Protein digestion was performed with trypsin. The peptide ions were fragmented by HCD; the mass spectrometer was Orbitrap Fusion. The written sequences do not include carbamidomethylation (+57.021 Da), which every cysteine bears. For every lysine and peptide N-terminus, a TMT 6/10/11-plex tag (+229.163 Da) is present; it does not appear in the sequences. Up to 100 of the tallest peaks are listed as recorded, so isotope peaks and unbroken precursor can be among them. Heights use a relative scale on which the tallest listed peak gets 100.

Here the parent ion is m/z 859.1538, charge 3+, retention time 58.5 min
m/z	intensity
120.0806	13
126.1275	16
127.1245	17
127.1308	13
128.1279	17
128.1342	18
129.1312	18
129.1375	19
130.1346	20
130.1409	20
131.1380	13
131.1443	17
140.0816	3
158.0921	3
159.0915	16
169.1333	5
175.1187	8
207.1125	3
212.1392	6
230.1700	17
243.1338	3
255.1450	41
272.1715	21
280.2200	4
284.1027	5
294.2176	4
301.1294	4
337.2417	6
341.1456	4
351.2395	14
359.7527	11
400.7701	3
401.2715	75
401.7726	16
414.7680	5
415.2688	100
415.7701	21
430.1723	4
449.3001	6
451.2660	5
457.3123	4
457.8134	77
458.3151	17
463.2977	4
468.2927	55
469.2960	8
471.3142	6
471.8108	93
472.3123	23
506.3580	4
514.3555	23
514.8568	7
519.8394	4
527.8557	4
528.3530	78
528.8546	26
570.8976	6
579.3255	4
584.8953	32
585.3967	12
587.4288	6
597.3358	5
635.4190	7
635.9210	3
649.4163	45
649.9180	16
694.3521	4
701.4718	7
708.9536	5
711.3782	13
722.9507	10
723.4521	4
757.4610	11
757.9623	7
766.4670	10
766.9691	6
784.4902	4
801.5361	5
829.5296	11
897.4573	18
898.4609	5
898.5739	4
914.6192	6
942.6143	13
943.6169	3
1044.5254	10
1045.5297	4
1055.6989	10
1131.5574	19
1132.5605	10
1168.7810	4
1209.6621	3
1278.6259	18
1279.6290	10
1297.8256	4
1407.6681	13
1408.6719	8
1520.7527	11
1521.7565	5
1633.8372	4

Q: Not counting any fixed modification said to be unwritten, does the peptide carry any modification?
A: No.

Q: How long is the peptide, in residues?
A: 17 residues long.

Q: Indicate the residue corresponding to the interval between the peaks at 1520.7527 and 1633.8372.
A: The gap comes to 113.0845. The residue that fits is leucine or isoleucine (L/I), residue mass 113.0841.

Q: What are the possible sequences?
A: KNQLLLEFSFWNEPVPR
How sure: near certain, 99%

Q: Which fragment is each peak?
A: 120.08: imm. F, 126.13: reporter ion, 127.12: reporter ion, 127.13: reporter ion, 128.13: reporter ion, 128.13: reporter ion, 129.13: reporter ion, 129.14: reporter ion, 130.13: reporter ion, 130.14: reporter ion, 131.14: reporter ion, 131.14: reporter ion, 158.09: y1-NH3, 159.09: imm. W, 175.12: y1, 230.17: tag ion, 243.13: int(LE), 255.15: y2-NH3, 272.17: y2, 294.22: b1++, 301.13: int(WN), 341.15: int(NEP), 351.24: b2++, 415.27: b3++, 415.77: b3++ 13C, 430.17: int(WNE), 451.27: y4-NH3, 463.30: b4-NH3++, 468.29: y4, 469.30: y4 13C, 471.81: b4++, 472.31: b4++ 13C, 519.84: b5-NH3++, 528.35: b5++, 528.85: b5++ 13C, 579.33: y5-H2O, 584.90: b6++, 585.40: b6++ 13C, 587.43: b1, 597.34: y5, 649.42: b7++, 649.92: b7++ 13C, 694.35: y6-NH3, 701.47: b2, 711.38: y6, 722.95: b8++, 723.45: b8++ 13C, 757.46: b9-H2O++, 757.96: b9-H2O++ 13C, 766.47: b9++, 766.97: b9++ 13C, 801.54: a3, 829.53: b3, 897.46: y7, 898.46: y7 13C, 914.62: a4, 942.61: b4, 943.62: b4 13C, 1044.53: y8, 1045.53: y8 13C, 1055.70: b5, 1131.56: y9, 1132.56: y9 13C, 1168.78: b6, 1278.63: y10, 1279.63: y10 13C, 1297.83: b7, 1407.67: y11, 1408.67: y11 13C, 1520.75: y12, 1521.76: y12 13C, 1633.84: y13

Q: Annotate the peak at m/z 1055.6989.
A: m/z 1055.6989 corresponds to b5, i.e. the first 5 residues (KNQLL), charge 1+.

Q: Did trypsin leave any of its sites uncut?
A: 1: after K1.